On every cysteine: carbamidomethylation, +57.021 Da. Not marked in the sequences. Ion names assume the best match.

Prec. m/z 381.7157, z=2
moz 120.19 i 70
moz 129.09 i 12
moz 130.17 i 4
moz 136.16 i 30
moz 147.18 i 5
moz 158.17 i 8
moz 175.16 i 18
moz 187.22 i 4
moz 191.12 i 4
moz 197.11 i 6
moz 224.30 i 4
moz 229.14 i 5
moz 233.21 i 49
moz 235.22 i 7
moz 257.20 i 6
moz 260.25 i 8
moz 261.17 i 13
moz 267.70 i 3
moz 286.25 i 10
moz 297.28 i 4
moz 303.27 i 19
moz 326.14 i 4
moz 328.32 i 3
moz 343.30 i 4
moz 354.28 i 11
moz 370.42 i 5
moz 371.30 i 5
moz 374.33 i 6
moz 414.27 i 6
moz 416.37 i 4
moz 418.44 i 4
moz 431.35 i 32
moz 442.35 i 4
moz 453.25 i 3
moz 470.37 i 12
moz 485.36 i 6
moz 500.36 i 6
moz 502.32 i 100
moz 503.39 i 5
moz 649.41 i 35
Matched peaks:
120.19,Imm-F
158.17,y1-NH3+
175.16,y1+
229.14,y2-NH3+
233.21,a2+
261.17,b2+
286.25,y3-NH3+
303.27,y3+
371.30,b4-H2O+
374.33,y4+
414.27,y5-NH3+
431.35,y5+
442.35,b5-H2O+
485.36,y6-NH3+
502.32,y6+
503.39,y6+ iso1
649.41,y7+
Top hit: LFAGAGAR
Estimated confidence: very high, 99%
Mods: none | Elemental formula: C34H55N11O9 | Monoisotopic mass: 761.4184 Da | Precursor mass error: -2.1 ppm | Bond coverage: 6 of 7 | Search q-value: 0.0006 | Measured neutral mass: 761.417 Da | Order not fixed by the main ion series: G6-A7

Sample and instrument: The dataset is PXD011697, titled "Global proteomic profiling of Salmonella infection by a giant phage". The material is from Salmonella phage SPN3US. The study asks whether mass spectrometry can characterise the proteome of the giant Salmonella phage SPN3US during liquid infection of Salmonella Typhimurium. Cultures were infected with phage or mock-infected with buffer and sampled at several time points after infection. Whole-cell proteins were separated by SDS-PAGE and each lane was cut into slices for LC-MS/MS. Conditions of this sample: material: cells; medium: M9CA medium with glucose. Protein cleavage by trypsin. Analysis was carried out on Orbitrap Fusion Lumos. The fragment scans are low resolution (about ±0.5 m/z).